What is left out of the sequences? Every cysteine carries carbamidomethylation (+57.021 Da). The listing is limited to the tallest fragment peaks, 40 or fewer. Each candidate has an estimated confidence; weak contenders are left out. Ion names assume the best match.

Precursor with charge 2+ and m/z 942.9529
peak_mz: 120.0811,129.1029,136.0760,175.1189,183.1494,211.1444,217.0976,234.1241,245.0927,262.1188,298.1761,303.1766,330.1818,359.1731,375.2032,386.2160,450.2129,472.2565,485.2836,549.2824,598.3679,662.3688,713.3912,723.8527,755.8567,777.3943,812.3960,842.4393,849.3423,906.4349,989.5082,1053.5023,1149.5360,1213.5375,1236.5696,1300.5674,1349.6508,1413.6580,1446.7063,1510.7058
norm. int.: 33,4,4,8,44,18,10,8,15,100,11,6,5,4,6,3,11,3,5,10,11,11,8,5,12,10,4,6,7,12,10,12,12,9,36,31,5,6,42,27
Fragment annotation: 175.1189 = y1 +R, 303.1766 = y2 +Q, 450.2129 = y3 +M(+15.99), 549.2824 = y4 +V, 662.3688 = y5 +I, 777.3943 = y6 +D, 906.4349 = y7 +E, 1053.5023 = y8 +F, 1213.5375 = y9 +C, 1300.5674 = y10 +S, 1413.6580 = y11 +I, 1510.7058 = y12 +P, 755.8567 = y12++, 812.3960 = y13++ +I, 262.1188 = b2 +FN, 375.2032 = b3 +I, 472.2565 = b4 +P, 386.2160 = y3-CH4SO, 485.2836 = y4-CH4SO, 598.3679 = y5-CH4SO, 713.3912 = y6-CH4SO, 842.4393 = y7-CH4SO, 989.5082 = y8-CH4SO, 1149.5360 = y9-CH4SO, 1236.5696 = y10-CH4SO, 1349.6508 = y11-CH4SO, 1446.7063 = y12-CH4SO, 723.8527 = y12-CH4SO++, 245.0927 = b2-NH3, 234.1241 = a2, 183.1494 = internal IP-CO, 211.1444 = internal IP, 298.1761 = internal PIS, 120.0811 = imm(F)
Rank 1: FNIPISCFEDIVM(+15.99)QR
Probability correct: 0.99
Other contenders: none in contention
Modifications: oxidation on M13
Monoisotopic mass: 1883.8910 Da
Error: +0.1 ppm
Matched intensity: 94%
Cleavages seen: 13 of 14
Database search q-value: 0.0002
Protein's organism: Vibrio cholerae
Order not shown by the fragments: F1-N2

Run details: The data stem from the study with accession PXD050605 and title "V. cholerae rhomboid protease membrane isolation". organism=Vibrio cholerae O1 biovar El Tor str. N16961. Sample details: strain: N16961; material: membrane fraction; fraction: gel band 10. Protease for the digest: trypsin. What were the spectra measured on? Orbitrap Fusion Lumos.